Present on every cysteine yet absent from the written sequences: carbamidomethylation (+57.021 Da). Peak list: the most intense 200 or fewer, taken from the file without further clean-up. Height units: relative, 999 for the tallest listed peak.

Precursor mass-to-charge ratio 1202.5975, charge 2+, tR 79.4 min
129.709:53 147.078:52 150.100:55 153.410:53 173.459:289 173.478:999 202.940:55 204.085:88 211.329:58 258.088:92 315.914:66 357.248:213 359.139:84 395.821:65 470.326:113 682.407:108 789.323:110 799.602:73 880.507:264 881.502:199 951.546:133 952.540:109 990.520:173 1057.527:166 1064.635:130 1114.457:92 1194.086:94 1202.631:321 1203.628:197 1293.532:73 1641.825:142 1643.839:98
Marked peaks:
- y3, 357.25
- y4, 470.33
- y6, 682.41
- y8, 880.51
- y9, 951.55
- y10, 1064.64
- y16, 1641.83
- precursor-NH3(2+), 1194.09
- internal PCT, 359.14
Peptide call: QYPCTISGSSCVLAPTPDLPLK (0.90)
Formula: C105H170N26O34S2
Monoisotopic mass: 2403.1814 Da
Precursor error: -0.4 ppm
From protein: Semaphorin-1A (ROHU_004940, A0A498NDH6)
Position in protein: 561-582
Taxon: Labeo rohita
Order not shown by the fragments: Q1-I6, S7-V12, P15-T16, P17-D18, P20-K22

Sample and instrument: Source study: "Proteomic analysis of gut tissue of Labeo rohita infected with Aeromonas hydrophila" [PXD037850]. Sample source (organism): Labeo rohita. Recorded for this sample: material: intestine tissue; treatment: vehicle (PBS injection); time: 48 hours post infection. Digestion: trypsin. Precursors were fragmented using HCD; instrument: Orbitrap Fusion.